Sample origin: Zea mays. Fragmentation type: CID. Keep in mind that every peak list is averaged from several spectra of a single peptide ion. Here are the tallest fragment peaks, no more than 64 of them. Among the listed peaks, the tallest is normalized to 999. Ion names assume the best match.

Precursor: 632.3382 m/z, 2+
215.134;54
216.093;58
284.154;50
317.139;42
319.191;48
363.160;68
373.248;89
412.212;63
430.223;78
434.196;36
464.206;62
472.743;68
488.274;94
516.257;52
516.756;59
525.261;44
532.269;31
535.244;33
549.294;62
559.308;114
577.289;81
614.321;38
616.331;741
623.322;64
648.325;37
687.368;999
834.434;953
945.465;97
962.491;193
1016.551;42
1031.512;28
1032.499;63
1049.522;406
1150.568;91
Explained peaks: 373.248 y3 +VVR, 488.274 y4 +D, 559.308 y5 +A, 616.331 y6 +G, 687.368 y7 +A, 834.434 y8 +F, 962.491 y9 +Q, 1049.522 y10 +S, 525.261 y10++, 1150.568 y11 +T, 215.134 b2 +LT, 430.223 b4 +SQ, 577.289 b5 +F, 648.325 b6 +A, 945.465 y9-NH3, 472.743 y9-H2O++, 1031.512 y10-H2O, 1032.499 y10-NH3, 516.257 y10-H2O++, 516.756 y10-NH3++, 284.154 b3-H2O, 412.212 b4-H2O, 549.294 a5, 623.322 precursor-H2O++, 216.093 internal-SQ, 317.139 internal-TSQ, 363.160 internal-SQF, 434.196 internal-SQFA, 464.206 internal-TSQF
Rank 1: LTSQFAGADVVR [99%]
Modifications: none | Elemental formula: C55H90N16O18 | Calculated monoisotopic mass: 1262.6619 Da | Explained intensity: 96%